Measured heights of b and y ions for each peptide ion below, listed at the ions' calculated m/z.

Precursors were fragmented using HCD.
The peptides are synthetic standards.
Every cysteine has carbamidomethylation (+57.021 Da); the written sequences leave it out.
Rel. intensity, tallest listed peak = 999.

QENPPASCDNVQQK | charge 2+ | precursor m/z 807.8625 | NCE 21
m/z = 147.11, int = 40, annotation = y1
m/z = 258.11, int = 180, annotation = b2
m/z = 275.17, int = 70, annotation = y2
m/z = 372.15, int = 290, annotation = b3
m/z = 403.23, int = 100, annotation = y3
m/z = 469.20, int = 30, annotation = b4
m/z = 502.30, int = 20, annotation = y4
m/z = 573.76, int = 20, annotation = y10^2
m/z = 616.34, int = 40, annotation = y5
m/z = 622.29, int = 999, annotation = y11^2
m/z = 637.29, int = 40, annotation = b6
m/z = 679.31, int = 380, annotation = y12^2
m/z = 724.33, int = 20, annotation = b7
m/z = 731.37, int = 30, annotation = y6
m/z = 743.83, int = 10, annotation = y13^2
m/z = 891.40, int = 80, annotation = y7
m/z = 978.43, int = 160, annotation = y8
m/z = 999.38, int = 20, annotation = b9
m/z = 1049.47, int = 30, annotation = y9
m/z = 1146.52, int = 130, annotation = y10
m/z = 1212.49, int = 30, annotation = b11
m/z = 1243.57, int = 370, annotation = y11
m/z = 1340.55, int = 20, annotation = b12
m/z = 1357.62, int = 60, annotation = y12

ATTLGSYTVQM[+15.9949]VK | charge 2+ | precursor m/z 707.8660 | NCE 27
m/z = 147.11, int = 70, annotation = y1
m/z = 173.09, int = 70, annotation = b2
m/z = 246.18, int = 50, annotation = y2
m/z = 274.14, int = 180, annotation = b3
m/z = 387.22, int = 60, annotation = b4
m/z = 393.22, int = 110, annotation = y3
m/z = 444.25, int = 40, annotation = b5
m/z = 486.25, int = 20, annotation = y8^2
m/z = 514.76, int = 10, annotation = y9^2
m/z = 521.28, int = 160, annotation = y4
m/z = 531.28, int = 20, annotation = b6
m/z = 571.30, int = 80, annotation = y10^2
m/z = 620.34, int = 140, annotation = y5
m/z = 621.82, int = 70, annotation = y11^2
m/z = 672.35, int = 20, annotation = y12^2
m/z = 694.34, int = 10, annotation = b7
m/z = 721.39, int = 310, annotation = y6
m/z = 884.45, int = 270, annotation = y7
m/z = 971.49, int = 310, annotation = y8
m/z = 1028.51, int = 999, annotation = y9
m/z = 1141.59, int = 160, annotation = y10
m/z = 1242.64, int = 70, annotation = y11

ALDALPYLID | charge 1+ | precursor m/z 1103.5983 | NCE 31
m/z = 185.13, int = 150, annotation = b2
m/z = 247.13, int = 80, annotation = y2
m/z = 300.16, int = 709, annotation = b3
m/z = 360.21, int = 130, annotation = y3
m/z = 371.19, int = 999, annotation = b4
m/z = 484.28, int = 260, annotation = b5
m/z = 523.28, int = 50, annotation = y4
m/z = 581.33, int = 80, annotation = b6
m/z = 620.33, int = 729, annotation = y5
m/z = 733.41, int = 50, annotation = y6
m/z = 744.39, int = 230, annotation = b7
m/z = 857.48, int = 110, annotation = b8

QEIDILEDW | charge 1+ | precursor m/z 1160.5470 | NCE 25
m/z = 205.10, int = 40, annotation = y1
m/z = 258.11, int = 210, annotation = b2
m/z = 320.12, int = 100, annotation = y2
m/z = 371.19, int = 270, annotation = b3
m/z = 449.17, int = 80, annotation = y3
m/z = 486.22, int = 739, annotation = b4
m/z = 562.25, int = 180, annotation = y4
m/z = 599.30, int = 999, annotation = b5
m/z = 675.33, int = 90, annotation = y5
m/z = 712.39, int = 420, annotation = b6
m/z = 790.36, int = 70, annotation = y6
m/z = 841.43, int = 390, annotation = b7
m/z = 903.45, int = 80, annotation = y7
m/z = 956.46, int = 420, annotation = b8

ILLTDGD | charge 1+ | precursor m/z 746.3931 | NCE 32
m/z = 134.04, int = 30, annotation = y1
m/z = 191.07, int = 150, annotation = y2
m/z = 227.18, int = 999, annotation = b2
m/z = 306.09, int = 170, annotation = y3
m/z = 340.26, int = 150, annotation = b3
m/z = 407.14, int = 210, annotation = y4
m/z = 441.31, int = 60, annotation = b4
m/z = 520.22, int = 150, annotation = y5
m/z = 556.33, int = 40, annotation = b5
m/z = 633.31, int = 40, annotation = y6

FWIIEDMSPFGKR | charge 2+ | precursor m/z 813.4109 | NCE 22
m/z = 175.12, int = 200, annotation = y1
m/z = 334.15, int = 829, annotation = b2
m/z = 447.24, int = 649, annotation = b3
m/z = 560.32, int = 110, annotation = b4
m/z = 590.29, int = 130, annotation = y10^2
m/z = 604.36, int = 410, annotation = y5
m/z = 646.84, int = 659, annotation = y11^2
m/z = 689.37, int = 90, annotation = b5
m/z = 691.39, int = 320, annotation = y6
m/z = 739.88, int = 120, annotation = y12^2
m/z = 804.39, int = 999, annotation = b6
m/z = 822.43, int = 430, annotation = y7
m/z = 937.46, int = 390, annotation = y8
m/z = 1066.50, int = 679, annotation = y9
m/z = 1179.58, int = 599, annotation = y10
m/z = 1292.67, int = 410, annotation = y11

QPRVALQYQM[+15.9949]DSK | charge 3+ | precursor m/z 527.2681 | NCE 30
m/z = 147.11, int = 200, annotation = y1
m/z = 234.14, int = 845, annotation = y2
m/z = 276.67, int = 15, annotation = b5^2
m/z = 312.64, int = 15, annotation = y5^2
m/z = 349.17, int = 138, annotation = y3
m/z = 382.22, int = 46, annotation = b3
m/z = 394.17, int = 123, annotation = y6^2
m/z = 496.21, int = 384, annotation = y4
m/z = 552.33, int = 184, annotation = b5
m/z = 624.27, int = 353, annotation = y5
m/z = 677.84, int = 15, annotation = y11^2
m/z = 717.35, int = 46, annotation = b12^2
m/z = 726.37, int = 92, annotation = y12^2
m/z = 787.33, int = 999, annotation = y6
m/z = 793.47, int = 230, annotation = b7
m/z = 915.39, int = 169, annotation = y7
m/z = 956.53, int = 31, annotation = b8

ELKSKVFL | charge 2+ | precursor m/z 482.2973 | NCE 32
m/z = 132.10, int = 410, annotation = y1
m/z = 243.13, int = 90, annotation = b2
m/z = 279.17, int = 999, annotation = y2
m/z = 297.19, int = 130, annotation = y5^2
m/z = 343.22, int = 20, annotation = b6^2
m/z = 361.23, int = 260, annotation = y6^2
m/z = 371.23, int = 90, annotation = b3
m/z = 378.24, int = 40, annotation = y3
m/z = 416.75, int = 360, annotation = b7^2
m/z = 417.78, int = 210, annotation = y7^2
m/z = 458.26, int = 70, annotation = b4
m/z = 506.33, int = 100, annotation = y4
m/z = 586.36, int = 90, annotation = b5
m/z = 593.37, int = 509, annotation = y5
m/z = 685.42, int = 180, annotation = b6
m/z = 721.46, int = 639, annotation = y6
m/z = 832.49, int = 100, annotation = b7
m/z = 834.54, int = 30, annotation = y7

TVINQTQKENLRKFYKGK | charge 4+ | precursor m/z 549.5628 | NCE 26
m/z = 201.12, int = 117, annotation = b2
m/z = 590.00, int = 11, annotation = y14^3
m/z = 622.01, int = 21, annotation = b15^3
m/z = 628.01, int = 138, annotation = y15^3
m/z = 665.71, int = 999, annotation = y16^3
m/z = 698.73, int = 64, annotation = y17^3
m/z = 820.47, int = 21, annotation = y13^2

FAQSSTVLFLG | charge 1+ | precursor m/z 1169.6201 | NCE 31
m/z = 189.12, int = 30, annotation = y2
m/z = 219.11, int = 280, annotation = b2
m/z = 347.17, int = 999, annotation = b3
m/z = 434.20, int = 739, annotation = b4
m/z = 521.24, int = 230, annotation = b5
m/z = 622.28, int = 260, annotation = b6
m/z = 721.35, int = 410, annotation = b7
m/z = 834.44, int = 420, annotation = b8
m/z = 981.50, int = 110, annotation = b9

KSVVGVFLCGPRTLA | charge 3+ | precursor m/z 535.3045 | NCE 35
m/z = 203.14, int = 130, annotation = y2
m/z = 216.13, int = 20, annotation = b2
m/z = 279.17, int = 60, annotation = y5^2
m/z = 285.68, int = 10, annotation = b6^2
m/z = 307.68, int = 30, annotation = y6^2
m/z = 315.20, int = 50, annotation = b3
m/z = 359.22, int = 20, annotation = b7^2
m/z = 387.70, int = 120, annotation = y7^2
m/z = 414.27, int = 100, annotation = b4
m/z = 444.24, int = 30, annotation = y8^2
m/z = 460.29, int = 20, annotation = y4
m/z = 471.29, int = 160, annotation = b5
m/z = 517.78, int = 10, annotation = y9^2
m/z = 557.34, int = 440, annotation = y5
m/z = 570.36, int = 629, annotation = b6
m/z = 614.36, int = 959, annotation = y6
m/z = 650.86, int = 40, annotation = b12^2
m/z = 701.39, int = 90, annotation = b13^2
m/z = 717.43, int = 709, annotation = b7
m/z = 738.41, int = 20, annotation = y14^2
m/z = 757.93, int = 30, annotation = b14^2
m/z = 774.39, int = 999, annotation = y7
m/z = 830.51, int = 130, annotation = b8
m/z = 887.48, int = 180, annotation = y8
m/z = 1034.55, int = 30, annotation = y9